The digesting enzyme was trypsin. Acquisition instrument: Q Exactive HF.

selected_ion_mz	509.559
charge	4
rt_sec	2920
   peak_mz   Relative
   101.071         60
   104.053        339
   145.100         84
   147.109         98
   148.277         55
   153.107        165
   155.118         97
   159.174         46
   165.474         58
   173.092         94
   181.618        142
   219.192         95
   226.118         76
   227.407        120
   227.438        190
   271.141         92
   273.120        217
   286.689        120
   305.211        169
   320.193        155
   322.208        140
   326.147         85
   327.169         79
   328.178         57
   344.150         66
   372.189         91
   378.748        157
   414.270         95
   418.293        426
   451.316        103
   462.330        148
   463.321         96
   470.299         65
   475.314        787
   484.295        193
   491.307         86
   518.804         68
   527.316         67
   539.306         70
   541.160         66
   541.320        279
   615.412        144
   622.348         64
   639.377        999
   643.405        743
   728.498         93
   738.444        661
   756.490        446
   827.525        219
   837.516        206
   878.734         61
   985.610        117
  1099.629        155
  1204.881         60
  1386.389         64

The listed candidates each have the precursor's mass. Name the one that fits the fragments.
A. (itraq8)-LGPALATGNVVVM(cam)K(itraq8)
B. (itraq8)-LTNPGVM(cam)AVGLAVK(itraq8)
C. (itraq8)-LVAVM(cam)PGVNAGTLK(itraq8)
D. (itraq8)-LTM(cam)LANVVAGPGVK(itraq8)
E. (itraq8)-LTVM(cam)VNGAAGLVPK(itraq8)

A; (itraq8)-LGPALATGNVVVM(cam)K(itraq8). Matched b and y fragment ions: 11 for A, 2 for B, 2 for C, 2 for D and 2 for E.

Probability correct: 90%
Explained peaks: 451.316 y1 | 639.377 y2 | 320.193 y2^2 | 738.444 y3 | 837.516 y4 | 418.293 b1 | 475.314 b2 | 643.405 b4 | 756.490 b5 | 827.525 b6 | 1099.629 b9 | 622.348 y2-17 | 615.412 a4 | 728.498 a5 | 173.092 internal AT | 226.118 internal GPA | 271.141 internal GNV | 273.120 internal TGN | 372.189 internal TGNV | 104.053 immonium M | 305.211 intact tag